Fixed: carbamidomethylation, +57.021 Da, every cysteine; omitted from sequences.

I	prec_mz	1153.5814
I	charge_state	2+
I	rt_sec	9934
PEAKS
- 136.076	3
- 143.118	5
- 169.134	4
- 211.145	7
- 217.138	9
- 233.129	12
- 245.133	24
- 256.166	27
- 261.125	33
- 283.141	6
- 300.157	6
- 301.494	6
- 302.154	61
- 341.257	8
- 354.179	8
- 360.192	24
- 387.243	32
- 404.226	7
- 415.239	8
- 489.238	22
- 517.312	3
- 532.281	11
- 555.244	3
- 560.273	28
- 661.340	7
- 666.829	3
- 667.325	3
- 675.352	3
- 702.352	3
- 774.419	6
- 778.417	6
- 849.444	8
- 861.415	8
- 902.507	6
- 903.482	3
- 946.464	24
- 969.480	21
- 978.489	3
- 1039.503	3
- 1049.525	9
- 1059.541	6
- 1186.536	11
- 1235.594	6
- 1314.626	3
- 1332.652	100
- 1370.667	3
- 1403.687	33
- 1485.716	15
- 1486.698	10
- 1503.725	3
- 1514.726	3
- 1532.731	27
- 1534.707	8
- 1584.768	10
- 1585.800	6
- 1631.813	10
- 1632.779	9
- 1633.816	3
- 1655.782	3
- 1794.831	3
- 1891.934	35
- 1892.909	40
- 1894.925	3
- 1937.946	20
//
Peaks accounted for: Y immonium (136.076), IP internal (211.145), a2 (217.138), PY-CO internal (233.129), b2 (245.133), PY internal (261.125), VEA internal (300.157), b3 (302.154), y3-H2O (341.257), PYV internal (360.192), a4 (387.243), b4 (415.239), PYVE internal (489.238), PGEAEA internal (555.244), PYVEA internal (560.273), y13^2 (666.829), y13^2+i (667.325), b6 (675.352), y14^2 (702.352), b7 (774.419), y7 (778.417), y8 (849.444), b8 (903.482), y18^2 (946.464), y9 (978.489), y10 (1049.525), y12 (1235.594), y13-H2O (1314.626), y13 (1332.652), y14 (1403.687), y15-H2O (1514.726), y15 (1532.731), y16 (1631.813), y17 (1794.831), y18 (1891.934)
Candidates, best first:
- LMGIPYVEAPGEAEASCATLVK	very likely
PTMs: only the fixed ones
Chemical formula: C101H164N24O33S2
Monoisotopic mass: 2305.1334 Da
Cleavages seen: 13 of 21
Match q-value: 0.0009
From protein: Flap endonuclease 1 (FEN1, Q5ZLN4)
Measured neutral mass: 2305.148 Da
Termini: one end was not made by the enzyme
Order taken from the database: L1-M2, G11-E12, S16-K22

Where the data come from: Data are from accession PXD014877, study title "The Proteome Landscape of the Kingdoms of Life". Sample conditions: organism: Gallus gallus; fraction: high-pH fraction 7. The digesting enzyme was trypsin. Instrument and fragmentation method: Q Exactive, HCD.